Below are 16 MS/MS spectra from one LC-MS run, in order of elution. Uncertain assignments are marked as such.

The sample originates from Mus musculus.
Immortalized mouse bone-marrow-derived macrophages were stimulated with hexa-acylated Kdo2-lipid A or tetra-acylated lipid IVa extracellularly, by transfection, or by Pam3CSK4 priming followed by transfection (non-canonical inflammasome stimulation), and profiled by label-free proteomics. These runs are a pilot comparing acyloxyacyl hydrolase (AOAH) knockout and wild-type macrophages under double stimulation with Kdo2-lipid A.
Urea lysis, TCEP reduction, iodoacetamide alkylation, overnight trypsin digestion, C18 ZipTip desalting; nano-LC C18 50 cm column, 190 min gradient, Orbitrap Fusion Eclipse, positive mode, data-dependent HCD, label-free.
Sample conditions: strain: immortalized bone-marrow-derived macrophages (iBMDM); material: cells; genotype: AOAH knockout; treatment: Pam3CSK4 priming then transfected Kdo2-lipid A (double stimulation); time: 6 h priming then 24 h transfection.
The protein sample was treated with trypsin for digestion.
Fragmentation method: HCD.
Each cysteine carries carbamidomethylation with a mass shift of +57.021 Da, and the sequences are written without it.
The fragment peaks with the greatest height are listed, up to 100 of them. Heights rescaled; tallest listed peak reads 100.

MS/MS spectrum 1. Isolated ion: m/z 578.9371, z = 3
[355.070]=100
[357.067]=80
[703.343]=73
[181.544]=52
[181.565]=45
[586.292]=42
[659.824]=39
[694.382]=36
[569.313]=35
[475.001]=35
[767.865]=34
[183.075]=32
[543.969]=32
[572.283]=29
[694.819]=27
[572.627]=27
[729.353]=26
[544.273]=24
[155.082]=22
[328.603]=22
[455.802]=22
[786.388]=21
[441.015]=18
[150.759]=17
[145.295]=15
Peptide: EAESFKEQGNAYYAK
Probability: 99%
PTMs: none; Explained intensity: 35%; Source protein: DnaJ homolog subfamily C member 7 (Dnajc7, Q9QYI3); Neutral mass: 1733.789 Da
Labelled peaks:
b2-H2O: 183.075
y4: 544.273
y10 2+: 586.292
y11 2+: 659.824
y12-NH3 2+: 694.819
y12 2+: 703.343
y6: 729.353
y13 2+: 767.865
y7: 786.388

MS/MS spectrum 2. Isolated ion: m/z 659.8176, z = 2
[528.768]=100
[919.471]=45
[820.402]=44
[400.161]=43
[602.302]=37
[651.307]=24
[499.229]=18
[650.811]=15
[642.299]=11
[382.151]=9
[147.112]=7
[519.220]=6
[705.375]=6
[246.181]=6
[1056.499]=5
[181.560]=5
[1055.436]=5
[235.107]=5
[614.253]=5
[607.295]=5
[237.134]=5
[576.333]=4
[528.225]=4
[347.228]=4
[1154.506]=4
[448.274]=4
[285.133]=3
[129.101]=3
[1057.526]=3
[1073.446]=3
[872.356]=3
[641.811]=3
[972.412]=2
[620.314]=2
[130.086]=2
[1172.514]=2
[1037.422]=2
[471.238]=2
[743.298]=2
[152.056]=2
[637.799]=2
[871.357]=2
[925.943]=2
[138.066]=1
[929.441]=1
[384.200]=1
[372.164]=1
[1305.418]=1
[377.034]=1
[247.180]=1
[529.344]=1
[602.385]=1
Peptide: DFHVDEQTTVK
Probability: 99%
PTMs: none; Explained intensity: 87%; Source protein: Alpha-1-antiproteinase (SERPINA1, P34955); Neutral mass: 1317.621 Da
Labelled peaks:
y1-H2O: 129.101
y1-NH3: 130.086
y1: 147.112
a2: 235.107
internal HV: 237.134
y2: 246.181
internal FH: 285.133
y3: 347.228
a3: 372.164
b3-H2O: 382.151
internal FHV: 384.200
b3: 400.161
y4: 448.274
b4: 499.229
b9-H2O 2+: 528.225
y9 2+: 528.768
y5: 576.333
y10 2+: 602.302
b5: 614.253
parent-H2O 2+: 650.811
parent-NH3 2+: 651.307
y6: 705.375
b6: 743.298
y7: 820.402
b7: 871.357
y8: 919.471
b8: 972.412
b9-H2O: 1055.436
b9: 1073.446
b10-H2O: 1154.506
b10: 1172.514

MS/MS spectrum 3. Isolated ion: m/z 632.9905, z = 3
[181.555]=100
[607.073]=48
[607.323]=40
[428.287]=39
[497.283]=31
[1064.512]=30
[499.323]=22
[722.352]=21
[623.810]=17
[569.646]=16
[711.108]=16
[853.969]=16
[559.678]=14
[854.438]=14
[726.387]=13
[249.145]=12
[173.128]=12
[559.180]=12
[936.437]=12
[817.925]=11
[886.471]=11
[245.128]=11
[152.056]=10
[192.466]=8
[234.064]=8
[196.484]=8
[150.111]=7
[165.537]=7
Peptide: PFPVTTQGSQQTQPPQR
Probability: 90%
PTMs: none; Explained intensity: 14%; Source protein: Poly(A) polymerase alpha (Papola, Q61183); Neutral mass: 1895.950 Da
Labelled peaks:
b2: 245.128
y4 2+: 249.145
y4: 497.283
y6: 726.387
y7: 854.438

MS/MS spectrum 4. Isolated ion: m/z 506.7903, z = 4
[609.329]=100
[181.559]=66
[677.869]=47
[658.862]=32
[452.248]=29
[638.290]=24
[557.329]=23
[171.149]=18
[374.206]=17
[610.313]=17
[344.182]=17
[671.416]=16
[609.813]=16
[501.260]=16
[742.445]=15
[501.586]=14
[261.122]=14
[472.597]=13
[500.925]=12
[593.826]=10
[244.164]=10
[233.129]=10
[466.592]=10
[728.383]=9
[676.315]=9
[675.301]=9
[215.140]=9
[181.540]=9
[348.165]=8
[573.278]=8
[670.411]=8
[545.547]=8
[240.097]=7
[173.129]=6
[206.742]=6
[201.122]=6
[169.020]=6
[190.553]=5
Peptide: TVKEVLPALEGNKEQIQK
Probability: 60%
Neutral mass: 2023.132 Da
Labelled peaks:
a2: 173.129
b2: 201.122
y12 3+: 452.248
b5: 557.329
y10 2+: 593.826
b6: 670.411
y12 2+: 677.869

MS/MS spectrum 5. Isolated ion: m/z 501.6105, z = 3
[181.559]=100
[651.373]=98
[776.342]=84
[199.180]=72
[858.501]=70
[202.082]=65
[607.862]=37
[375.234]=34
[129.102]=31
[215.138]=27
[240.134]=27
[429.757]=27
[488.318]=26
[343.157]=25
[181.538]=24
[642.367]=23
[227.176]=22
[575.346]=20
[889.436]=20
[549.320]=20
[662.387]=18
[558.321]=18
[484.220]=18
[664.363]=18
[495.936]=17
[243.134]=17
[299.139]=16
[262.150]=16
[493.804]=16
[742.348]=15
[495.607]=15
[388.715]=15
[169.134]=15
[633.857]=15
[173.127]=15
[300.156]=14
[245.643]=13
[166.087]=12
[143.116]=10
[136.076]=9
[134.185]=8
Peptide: SNSVEKPVSSLLSR
Probability: 99%
PTMs: none; Explained intensity: 53%; Source protein: Ena/VASP-like protein (Evl, P70429); Neutral mass: 1501.810 Da
Labelled peaks:
internal LL-CO: 199.180
b2: 202.082
internal LL: 227.176
y2: 262.150
y3: 375.234
y8 2+: 429.757
y4: 488.318
y9 2+: 493.804
parent-H2O 3+: 495.607
parent-NH3 3+: 495.936
y10-H2O 2+: 549.320
y10 2+: 558.321
y5: 575.346
y11 2+: 607.862
y12-H2O 2+: 642.367
y12 2+: 651.373
y6: 662.387
y8: 858.501

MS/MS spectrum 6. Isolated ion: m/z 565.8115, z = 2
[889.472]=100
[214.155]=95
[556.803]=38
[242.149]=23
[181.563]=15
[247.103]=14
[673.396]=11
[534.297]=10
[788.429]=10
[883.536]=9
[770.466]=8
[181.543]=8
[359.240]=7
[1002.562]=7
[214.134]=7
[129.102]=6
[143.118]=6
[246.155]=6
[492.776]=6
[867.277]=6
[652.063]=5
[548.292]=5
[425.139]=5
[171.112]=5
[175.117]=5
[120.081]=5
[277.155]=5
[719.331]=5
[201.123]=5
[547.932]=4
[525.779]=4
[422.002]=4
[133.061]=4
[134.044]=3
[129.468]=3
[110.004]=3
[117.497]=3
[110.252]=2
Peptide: [Acetyl]-KATVEVTNAR
Probability: 55%
Neutral mass: 1129.608 Da
Labelled peaks:
a1: 143.118
b1: 171.112
y1: 175.117
internal TV: 201.123
a2: 214.155
b2: 242.149
y2: 246.155
b5-H2O 2+: 277.155
parent-H2O 2+: 556.803
y7: 788.429
y8: 889.472

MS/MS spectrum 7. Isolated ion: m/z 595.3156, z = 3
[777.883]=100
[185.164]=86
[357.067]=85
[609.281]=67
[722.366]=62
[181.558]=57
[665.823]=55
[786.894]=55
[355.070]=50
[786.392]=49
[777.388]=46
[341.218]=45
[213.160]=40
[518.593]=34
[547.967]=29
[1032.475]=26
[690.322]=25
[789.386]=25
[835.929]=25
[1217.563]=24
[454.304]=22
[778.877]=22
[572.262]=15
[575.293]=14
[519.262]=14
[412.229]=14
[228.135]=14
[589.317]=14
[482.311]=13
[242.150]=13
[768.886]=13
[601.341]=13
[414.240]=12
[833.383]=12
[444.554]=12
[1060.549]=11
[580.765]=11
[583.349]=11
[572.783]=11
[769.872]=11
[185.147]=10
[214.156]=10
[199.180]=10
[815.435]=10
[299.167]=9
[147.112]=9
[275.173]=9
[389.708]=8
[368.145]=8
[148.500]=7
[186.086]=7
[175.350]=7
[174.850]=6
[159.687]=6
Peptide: IVQLLGQNEVDYHQK
Probability: 99%
PTMs: none; Explained intensity: 64%; Source protein: Uridine-cytidine kinase 2 (Uck2, Q99PM9); Neutral mass: 1782.925 Da
Labelled peaks:
y1: 147.112
a2: 185.164
internal GQ: 186.086
b2: 213.160
internal QL-CO: 214.156
internal VQ: 228.135
internal QL: 242.150
y2: 275.173
b3: 341.218
y3: 412.229
b4: 454.304
y9-NH3 2+: 572.262
y4: 575.293
y9 2+: 580.765
parent-H2O 3+: 589.317
y10 2+: 609.281
y11 2+: 665.823
y5: 690.322
y12 2+: 722.366
y13-H2O 2+: 777.388
y13-NH3 2+: 777.883
y13 2+: 786.392
y13 2+ 13C: 786.894
y6: 789.386
y14 2+: 835.929
y8: 1032.475
y10: 1217.563

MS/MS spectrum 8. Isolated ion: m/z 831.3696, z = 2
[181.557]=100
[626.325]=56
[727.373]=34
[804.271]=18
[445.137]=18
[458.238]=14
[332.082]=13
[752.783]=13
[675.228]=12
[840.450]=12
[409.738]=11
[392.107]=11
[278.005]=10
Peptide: [Acetyl]-M[Oxidation]DSAETELTPAPEGR
Probability: 90%
PTMs: acetylation on the N-terminus and oxidation on M1; Explained intensity: 54%; Source protein: GEM-interacting protein (Gmip, Q6PGG2); Neutral mass: 1660.725 Da
Labelled peaks:
b3: 392.107
b4-H2O: 445.137
y4: 458.238
y6: 626.325
b6-H2O: 675.228
y7: 727.373
b7-H2O: 804.271
y8: 840.450

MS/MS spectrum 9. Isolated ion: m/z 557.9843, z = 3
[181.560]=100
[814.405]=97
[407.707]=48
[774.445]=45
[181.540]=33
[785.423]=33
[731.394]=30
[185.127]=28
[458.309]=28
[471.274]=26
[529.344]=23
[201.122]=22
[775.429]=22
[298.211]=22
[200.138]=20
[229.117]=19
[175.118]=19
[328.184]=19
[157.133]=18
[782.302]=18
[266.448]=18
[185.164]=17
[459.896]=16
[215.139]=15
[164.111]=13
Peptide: TLKAENAGLSSAAGLLR
Probability: 90%
PTMs: none; Explained intensity: 22%; Source protein: Transcription factor JunB (Junb, P09450); Neutral mass: 1670.931 Da
Labelled peaks:
y1: 175.118
b2: 215.139
y4: 458.309
y5: 529.344
y8: 774.445
b8: 785.423

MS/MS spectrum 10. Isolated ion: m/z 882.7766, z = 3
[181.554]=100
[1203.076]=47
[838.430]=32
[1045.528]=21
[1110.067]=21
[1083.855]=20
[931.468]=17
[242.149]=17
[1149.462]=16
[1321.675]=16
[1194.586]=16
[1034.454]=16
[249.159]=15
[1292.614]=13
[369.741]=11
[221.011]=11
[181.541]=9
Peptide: LQDAELDSVPKEPSSTVNTEVYPK
Probability: 90%
PTMs: none; Explained intensity: 47%; Source protein: Synaptosomal-associated protein 29 (Snap29, Q9ERB0); Neutral mass: 2645.308 Da
Labelled peaks:
b2: 242.149
y15 2+: 838.430
y17 2+: 931.468
y19 2+: 1045.528
y20 2+: 1110.067
y22-NH3 2+: 1194.586
y22 2+: 1203.076
y12: 1321.675

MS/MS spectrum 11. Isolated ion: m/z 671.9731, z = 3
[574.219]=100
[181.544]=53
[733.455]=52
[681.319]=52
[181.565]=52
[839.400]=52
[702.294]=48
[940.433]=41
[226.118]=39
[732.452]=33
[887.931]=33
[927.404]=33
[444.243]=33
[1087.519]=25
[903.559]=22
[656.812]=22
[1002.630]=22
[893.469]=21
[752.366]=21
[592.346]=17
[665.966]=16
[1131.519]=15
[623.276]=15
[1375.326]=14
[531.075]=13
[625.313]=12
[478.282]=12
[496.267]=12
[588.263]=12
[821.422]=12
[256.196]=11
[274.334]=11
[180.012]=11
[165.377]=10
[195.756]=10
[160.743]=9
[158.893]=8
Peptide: DKDDDLPQFTSAGESFNK
Probability: 90%
PTMs: none; Explained intensity: 39%; Source protein: Cytosol aminopeptidase (Lap3, Q9CPY7); Neutral mass: 2012.897 Da
Labelled peaks:
b2-H2O: 226.118
b10 2+: 588.263
b11-NH3 2+: 623.276
y12 2+: 656.812
parent-H2O 3+: 665.966
y6: 681.319
b6: 702.294
y7: 752.366
y8: 839.400
b8: 927.404
y9: 940.433
y10: 1087.519

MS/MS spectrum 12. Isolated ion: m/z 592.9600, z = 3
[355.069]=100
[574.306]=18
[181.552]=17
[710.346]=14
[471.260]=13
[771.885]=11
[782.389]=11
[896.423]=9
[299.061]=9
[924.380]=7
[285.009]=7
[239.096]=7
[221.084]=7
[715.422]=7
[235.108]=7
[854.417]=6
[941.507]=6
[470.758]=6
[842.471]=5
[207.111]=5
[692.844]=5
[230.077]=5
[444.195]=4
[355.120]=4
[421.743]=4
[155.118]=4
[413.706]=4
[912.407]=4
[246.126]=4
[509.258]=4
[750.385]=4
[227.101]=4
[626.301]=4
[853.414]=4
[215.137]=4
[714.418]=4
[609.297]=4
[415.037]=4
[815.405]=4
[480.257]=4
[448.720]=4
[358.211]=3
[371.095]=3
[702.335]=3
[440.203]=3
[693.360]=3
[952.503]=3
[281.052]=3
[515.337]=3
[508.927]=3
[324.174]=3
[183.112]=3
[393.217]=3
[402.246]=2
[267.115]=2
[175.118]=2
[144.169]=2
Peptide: FSSAGDFLVAGVGQEHR
Probability: 90%
PTMs: none; Explained intensity: 14%; Source protein: U3 small nucleolar RNA-interacting protein 2 (Rrp9, Q91WM3); Neutral mass: 1775.858 Da
Labelled peaks:
y1: 175.118
a2: 207.111
b2: 235.108
y5: 626.301
y13 2+: 692.844
y15 2+: 771.885
y7: 782.389
y16 2+: 815.405
y8: 853.414
y9: 952.503

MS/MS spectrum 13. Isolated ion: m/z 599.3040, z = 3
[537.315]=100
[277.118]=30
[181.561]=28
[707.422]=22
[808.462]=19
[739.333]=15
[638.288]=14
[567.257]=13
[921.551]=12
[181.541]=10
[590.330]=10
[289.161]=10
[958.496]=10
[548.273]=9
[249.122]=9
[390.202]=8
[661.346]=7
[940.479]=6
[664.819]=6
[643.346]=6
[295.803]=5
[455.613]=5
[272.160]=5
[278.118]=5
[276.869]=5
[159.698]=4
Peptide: EVFRLPTDVTAYDNR
Probability: 90%
PTMs: none; Explained intensity: 15%; Source protein: NudC domain-containing protein 1 (Nudcd1, Q6PIP5); Neutral mass: 1794.890 Da
Labelled peaks:
y2: 289.161
y5: 638.288
y6: 739.333
b8-H2O: 940.479
b8: 958.496

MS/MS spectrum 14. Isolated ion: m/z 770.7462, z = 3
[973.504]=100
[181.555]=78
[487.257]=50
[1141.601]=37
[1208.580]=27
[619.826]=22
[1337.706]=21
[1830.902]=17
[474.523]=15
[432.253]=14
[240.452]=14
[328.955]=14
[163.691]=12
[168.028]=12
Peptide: KLWPFVSDPAPVPSSQAAVSAR
Probability: 60%
Neutral mass: 2309.217 Da
Labelled peaks:
y4: 432.253
b8 2+: 487.257
b11 2+: 619.826
b8: 973.504
b10: 1141.601
b12: 1337.706

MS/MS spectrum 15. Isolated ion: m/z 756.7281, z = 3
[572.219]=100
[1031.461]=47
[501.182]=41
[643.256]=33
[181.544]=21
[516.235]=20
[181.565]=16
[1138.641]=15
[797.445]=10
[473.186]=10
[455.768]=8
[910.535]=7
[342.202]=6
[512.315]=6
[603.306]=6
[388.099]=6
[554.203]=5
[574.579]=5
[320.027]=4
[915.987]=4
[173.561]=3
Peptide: LVGQGATAVLLDVPDSEGEAQAK
Probability: 60%
Neutral mass: 2267.162 Da
Labelled peaks:
internal LLD: 342.202
y10 2+: 516.235
y6: 603.306
b9: 797.445
b10: 910.535
y10: 1031.461
b12: 1138.641

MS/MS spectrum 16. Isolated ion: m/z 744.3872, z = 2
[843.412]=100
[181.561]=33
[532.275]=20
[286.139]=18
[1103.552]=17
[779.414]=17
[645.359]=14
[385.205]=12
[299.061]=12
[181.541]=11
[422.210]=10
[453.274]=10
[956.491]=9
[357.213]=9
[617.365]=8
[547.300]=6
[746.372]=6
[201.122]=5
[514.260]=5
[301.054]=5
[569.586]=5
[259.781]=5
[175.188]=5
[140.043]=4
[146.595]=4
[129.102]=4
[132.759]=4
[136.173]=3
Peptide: DLGVFIPAPM[Oxidation]AQGR
Probability: 90%
PTMs: oxidation on M10; Explained intensity: 63%; Source protein: Eukaryotic translation initiation factor 4 gamma 2 (Eif4g2, Q62448); Neutral mass: 1486.760 Da
Labelled peaks:
a2: 201.122
b3: 286.139
a4: 357.213
b4: 385.205
y8 2+: 422.210
b5-H2O: 514.260
b5: 532.275
a6: 617.365
b6: 645.359
y8-CH4SO: 779.414
y8: 843.412
y9: 956.491